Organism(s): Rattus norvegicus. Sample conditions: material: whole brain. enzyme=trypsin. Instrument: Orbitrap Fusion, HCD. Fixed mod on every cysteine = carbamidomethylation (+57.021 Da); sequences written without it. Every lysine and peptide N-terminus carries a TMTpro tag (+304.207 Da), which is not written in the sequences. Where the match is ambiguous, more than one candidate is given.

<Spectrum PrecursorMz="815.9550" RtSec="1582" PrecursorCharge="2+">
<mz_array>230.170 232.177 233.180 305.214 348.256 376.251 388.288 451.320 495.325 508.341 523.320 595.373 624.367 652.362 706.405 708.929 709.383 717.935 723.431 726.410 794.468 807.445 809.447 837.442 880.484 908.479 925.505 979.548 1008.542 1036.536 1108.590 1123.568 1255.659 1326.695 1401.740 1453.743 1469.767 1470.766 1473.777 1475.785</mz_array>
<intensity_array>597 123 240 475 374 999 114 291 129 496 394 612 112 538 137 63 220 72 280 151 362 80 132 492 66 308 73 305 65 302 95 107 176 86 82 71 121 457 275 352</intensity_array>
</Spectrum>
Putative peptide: AFEGQAQSGK (firm)
Chemical formula: C59[13C]14H117N15[15N]4O22 | Precursor error: -1.1 ppm | Cleavages seen: 9 of 9 | From protein: Solute carrier family 2, facilitated glucose transporter member 3 (Slc2a3, A0A0G2JVB0) | Protein positions: 466-475 | Organism: Rattus norvegicus | Precursor neutral mass: 1629.895 Da | Order not fixed by the main ion series: none
Assignments:
305.214  whole tag
348.256  a1
376.251  b1
451.320  y1
495.325  a2
508.341  y2
523.320  b2
595.373  y3
624.367  a3
652.362  b3
706.405  y4-NH3
709.383  b4
723.431  y4
794.468  y5
807.445  parent-NH3++
809.447  a5
837.442  b5
880.484  a6
908.479  b6
979.548  y7
1008.542  a7
1036.536  b7
1108.590  y8
1123.568  b8
1255.659  y9